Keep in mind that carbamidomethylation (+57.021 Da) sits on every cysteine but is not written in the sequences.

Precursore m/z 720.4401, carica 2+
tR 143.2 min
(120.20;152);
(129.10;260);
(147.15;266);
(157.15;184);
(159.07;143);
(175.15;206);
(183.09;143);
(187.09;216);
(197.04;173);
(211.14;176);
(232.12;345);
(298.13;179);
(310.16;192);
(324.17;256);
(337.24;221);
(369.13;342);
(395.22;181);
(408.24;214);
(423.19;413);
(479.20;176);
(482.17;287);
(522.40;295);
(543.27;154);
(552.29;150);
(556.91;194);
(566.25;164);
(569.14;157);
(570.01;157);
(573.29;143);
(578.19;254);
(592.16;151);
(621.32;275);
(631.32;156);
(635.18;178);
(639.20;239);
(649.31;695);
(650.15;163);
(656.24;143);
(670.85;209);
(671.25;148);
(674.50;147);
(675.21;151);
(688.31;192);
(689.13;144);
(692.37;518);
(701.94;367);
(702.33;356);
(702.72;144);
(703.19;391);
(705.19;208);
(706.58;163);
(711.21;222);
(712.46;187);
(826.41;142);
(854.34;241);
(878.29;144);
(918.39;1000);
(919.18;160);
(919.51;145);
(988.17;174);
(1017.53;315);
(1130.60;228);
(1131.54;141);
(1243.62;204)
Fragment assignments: 147.15 y_1 +K | 918.39 y_8 | 1017.53 y_9 +V | 1130.60 y_10 +I | 1243.62 y_11 +I | 670.85 y_12++ +P | 197.04 b_2 +VP | 310.16 b_3 +I | 423.19 b_4 +I | 522.40 b_5 +V | 129.10 y_1-H2O | 573.29 y_5-H2O | 395.22 a_4 | 711.21 p-H2O++ | 1131.54 y_10 M+1
Potential peptides:
- VPIIVPVMM(+15.99)LAIK	0.55
- VPIIVPVM(+15.99)MLAIK	0.45
Protein's organism: Mus musculus
Precursor neutral mass: 1438.866 Da

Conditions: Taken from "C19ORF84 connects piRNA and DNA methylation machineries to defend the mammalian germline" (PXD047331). The sample analysed here came from Mus musculus. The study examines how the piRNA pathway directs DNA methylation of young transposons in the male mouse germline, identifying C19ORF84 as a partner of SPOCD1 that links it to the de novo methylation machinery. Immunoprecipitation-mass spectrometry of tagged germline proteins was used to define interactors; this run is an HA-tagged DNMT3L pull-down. Digestion enzyme: trypsin. Instrument: Orbitrap Fusion Lumos, HCD. MS2 resolution: low (0.5 m/z tolerance).